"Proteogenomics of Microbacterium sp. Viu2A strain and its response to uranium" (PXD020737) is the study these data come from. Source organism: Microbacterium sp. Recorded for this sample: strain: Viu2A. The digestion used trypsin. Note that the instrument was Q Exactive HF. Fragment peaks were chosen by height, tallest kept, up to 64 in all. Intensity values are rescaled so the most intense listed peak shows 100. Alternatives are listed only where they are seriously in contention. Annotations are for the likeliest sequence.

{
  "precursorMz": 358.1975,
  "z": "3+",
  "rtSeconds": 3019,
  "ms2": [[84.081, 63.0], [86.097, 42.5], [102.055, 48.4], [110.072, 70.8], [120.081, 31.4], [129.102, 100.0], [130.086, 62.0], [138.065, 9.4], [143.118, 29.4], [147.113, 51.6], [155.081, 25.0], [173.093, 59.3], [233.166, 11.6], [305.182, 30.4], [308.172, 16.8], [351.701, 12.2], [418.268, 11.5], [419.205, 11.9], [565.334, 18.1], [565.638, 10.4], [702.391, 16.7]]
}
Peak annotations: {"immonium K-17": 84.081, "immonium L/I": 86.097, "immonium E": 102.055, "immonium H": 110.072, "immonium F": 120.081, "y1-18": 129.102, "y1-17": 130.086, "y1": 147.113, "a2": 173.093, "y3": 305.182, "int(GLH)": 308.172, "y6^2+": 351.701, "y4": 418.268, "y5": 565.334, "y6": 702.391}
First choice: AEGLHFLGTK
Confidence: 99%
Other possibilities: -
Calculated monoisotopic mass: 1071.5713 Da
Precursor mass error: -0.6 ppm
Explained intensity: 87%
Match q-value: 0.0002
Neutral mass: 1071.571 Da